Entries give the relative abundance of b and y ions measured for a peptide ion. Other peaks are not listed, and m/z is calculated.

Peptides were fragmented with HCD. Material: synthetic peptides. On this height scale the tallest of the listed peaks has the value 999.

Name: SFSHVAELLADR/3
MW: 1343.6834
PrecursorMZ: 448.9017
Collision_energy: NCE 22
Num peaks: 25
175.119 90 y1
181.095 10 y3(2+)
235.108 70 b2
237.637 200 y4(2+)
279.637 10 b5(2+)
290.146 120 y2
294.179 80 y5(2+)
315.156 30 b6(2+)
361.183 999 y3
379.677 100 b7(2+)
436.219 130 b8(2+)
459.199 30 b4
474.267 719 y4
492.761 30 b9(2+)
512.283 20 y9(2+)
555.799 370 y10(2+)
558.267 80 b5
587.351 180 y5
629.304 120 b6
716.394 60 y6
758.347 589 b7
787.431 50 y7
871.431 519 b8
886.499 30 y8
984.515 20 b9

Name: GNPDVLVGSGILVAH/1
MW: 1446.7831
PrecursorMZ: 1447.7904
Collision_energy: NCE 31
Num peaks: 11
156.077 500 y1
227.114 519 y2
326.182 270 y3
384.151 200 b4
439.266 320 y4
483.220 340 b5
596.304 589 b6
609.372 250 y6
695.372 420 b7
753.425 999 y8
965.578 240 y10

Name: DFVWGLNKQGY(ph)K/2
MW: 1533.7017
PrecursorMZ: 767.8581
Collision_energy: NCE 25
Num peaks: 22
147.113 110 y1
263.103 559 b2
362.171 470 b3
390.142 60 y2
447.164 150 y3
494.237 60 y8(2+)
548.250 120 b4
575.223 80 y4
587.276 999 y9(2+)
605.272 110 b5
636.810 529 y10(2+)
703.317 100 y5
710.345 480 y11(2+)
718.356 90 b6
817.360 200 y6
930.444 120 y7
987.466 769 y8
1088.552 70 b9
1145.574 40 b10
1173.545 609 y9
1272.614 70 y10
1388.604 70 b11

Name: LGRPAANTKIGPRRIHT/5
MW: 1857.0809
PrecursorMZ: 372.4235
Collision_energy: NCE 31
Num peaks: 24
120.066 160 y1
129.066 10 y2(2+)
171.113 50 b2
257.124 40 y2
327.214 30 b3
359.893 40 y9(3+)
370.208 20 y3
393.575 80 y10(3+)
418.746 280 y7(2+)
431.590 50 y11(3+)
455.267 80 b9(2+)
475.288 999 y8(2+)
478.948 30 y13(3+)
495.304 20 b5
511.299 100 y14(3+)
526.310 30 y4
539.336 599 y9(2+)
566.341 40 b6
582.340 30 y16(3+)
589.859 500 y10(2+)
646.881 240 y11(2+)
680.384 40 b7
682.411 90 y5
717.918 80 y13(2+)

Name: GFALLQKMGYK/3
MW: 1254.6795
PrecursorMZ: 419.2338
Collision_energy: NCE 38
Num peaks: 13
147.113 559 y1
205.097 589 b2
276.134 190 b3
310.176 250 y2
367.198 689 y3
377.699 40 y6(2+)
434.241 160 y7(2+)
490.784 80 y8(2+)
498.238 999 y4
526.302 30 y9(2+)
626.333 729 y5
754.392 460 y6
867.476 500 y7

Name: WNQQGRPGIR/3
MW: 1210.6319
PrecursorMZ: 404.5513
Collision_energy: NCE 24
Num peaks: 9
175.119 40 y1
221.642 10 y4(2+)
301.130 20 b2
328.204 80 y6(2+)
392.233 120 y7(2+)
442.277 70 y4
456.262 340 y8(2+)
513.284 999 y9(2+)
519.267 30 b9(2+)

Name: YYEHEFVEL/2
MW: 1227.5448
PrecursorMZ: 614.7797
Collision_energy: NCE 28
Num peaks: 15
132.102 606 y1
261.145 143 y2
327.134 36 b2
360.213 24 y3
361.643 12 b5(2+)
435.177 95 b6(2+)
484.711 36 b7(2+)
549.232 48 b8(2+)
593.235 131 b4
722.278 428 b5
869.346 963 b6
902.425 48 y7
968.415 999 b7
1065.489 24 y8
1097.457 535 b8

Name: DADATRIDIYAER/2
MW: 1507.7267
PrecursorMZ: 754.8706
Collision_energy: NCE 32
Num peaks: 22
175.119 360 y1
187.071 60 b2
302.098 130 b3
373.135 40 b4
375.199 20 y3
474.183 10 b5
518.283 10 y8(2+)
538.262 60 y4
568.807 40 y9(2+)
604.325 999 y10(2+)
630.284 40 b6
651.346 450 y5
661.839 40 y11(2+)
697.357 889 y12(2+)
743.368 60 b7
766.373 160 y6
858.395 430 b8
879.457 150 y7
971.479 130 b9
1134.543 110 b10
1205.580 70 b11
1334.622 180 b12